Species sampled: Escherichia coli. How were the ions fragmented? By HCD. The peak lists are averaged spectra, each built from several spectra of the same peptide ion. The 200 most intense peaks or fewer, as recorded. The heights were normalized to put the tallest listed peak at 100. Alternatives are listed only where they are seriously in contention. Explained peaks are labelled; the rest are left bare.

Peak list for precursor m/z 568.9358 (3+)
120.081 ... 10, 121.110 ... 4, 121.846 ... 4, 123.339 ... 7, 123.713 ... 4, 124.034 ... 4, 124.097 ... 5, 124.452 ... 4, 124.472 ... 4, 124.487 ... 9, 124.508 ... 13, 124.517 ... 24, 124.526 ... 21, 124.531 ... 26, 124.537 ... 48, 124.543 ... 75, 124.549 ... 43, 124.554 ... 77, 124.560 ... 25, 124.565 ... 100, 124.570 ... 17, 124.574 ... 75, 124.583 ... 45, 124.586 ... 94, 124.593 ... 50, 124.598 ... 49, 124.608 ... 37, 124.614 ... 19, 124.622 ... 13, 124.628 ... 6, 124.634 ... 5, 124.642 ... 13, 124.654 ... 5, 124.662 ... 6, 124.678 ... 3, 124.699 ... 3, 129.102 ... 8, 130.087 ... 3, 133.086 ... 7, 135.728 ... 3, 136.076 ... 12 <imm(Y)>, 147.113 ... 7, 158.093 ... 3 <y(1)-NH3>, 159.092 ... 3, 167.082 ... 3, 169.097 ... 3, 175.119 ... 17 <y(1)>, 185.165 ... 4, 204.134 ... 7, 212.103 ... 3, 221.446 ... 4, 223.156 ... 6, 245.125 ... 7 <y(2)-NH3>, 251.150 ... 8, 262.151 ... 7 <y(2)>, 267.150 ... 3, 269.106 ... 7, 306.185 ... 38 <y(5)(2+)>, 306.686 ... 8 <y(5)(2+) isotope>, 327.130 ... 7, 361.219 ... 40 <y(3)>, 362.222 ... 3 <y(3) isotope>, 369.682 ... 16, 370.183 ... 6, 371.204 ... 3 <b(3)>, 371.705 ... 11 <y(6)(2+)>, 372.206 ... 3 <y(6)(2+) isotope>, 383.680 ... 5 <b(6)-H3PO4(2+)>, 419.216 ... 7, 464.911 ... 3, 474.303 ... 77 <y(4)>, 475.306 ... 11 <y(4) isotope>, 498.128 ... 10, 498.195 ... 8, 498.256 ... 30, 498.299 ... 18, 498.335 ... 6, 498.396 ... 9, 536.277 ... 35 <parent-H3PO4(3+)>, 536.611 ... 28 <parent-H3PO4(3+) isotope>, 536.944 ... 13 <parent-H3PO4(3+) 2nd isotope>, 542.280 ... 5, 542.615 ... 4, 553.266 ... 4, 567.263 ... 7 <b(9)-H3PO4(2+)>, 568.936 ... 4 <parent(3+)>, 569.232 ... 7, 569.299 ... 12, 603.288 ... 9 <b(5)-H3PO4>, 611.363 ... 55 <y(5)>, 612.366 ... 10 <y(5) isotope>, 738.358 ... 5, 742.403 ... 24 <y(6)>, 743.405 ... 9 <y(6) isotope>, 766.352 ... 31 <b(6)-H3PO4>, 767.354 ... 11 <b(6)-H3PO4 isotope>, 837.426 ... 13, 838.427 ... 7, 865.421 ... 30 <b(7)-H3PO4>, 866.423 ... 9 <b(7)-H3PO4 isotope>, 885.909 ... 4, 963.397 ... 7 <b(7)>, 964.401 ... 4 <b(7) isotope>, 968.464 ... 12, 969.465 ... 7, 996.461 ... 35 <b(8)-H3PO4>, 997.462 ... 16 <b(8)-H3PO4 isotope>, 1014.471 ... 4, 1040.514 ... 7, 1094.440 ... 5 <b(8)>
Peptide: VDRYS(ph)YVMHLVSR
Confidence in the match: 99%
Alternatives: none in contention
Elemental formula: C72H114N21O23PS; Calculated monoisotopic mass: 1703.7855 Da; Matched intensity: 32%; Taxon: Escherichia coli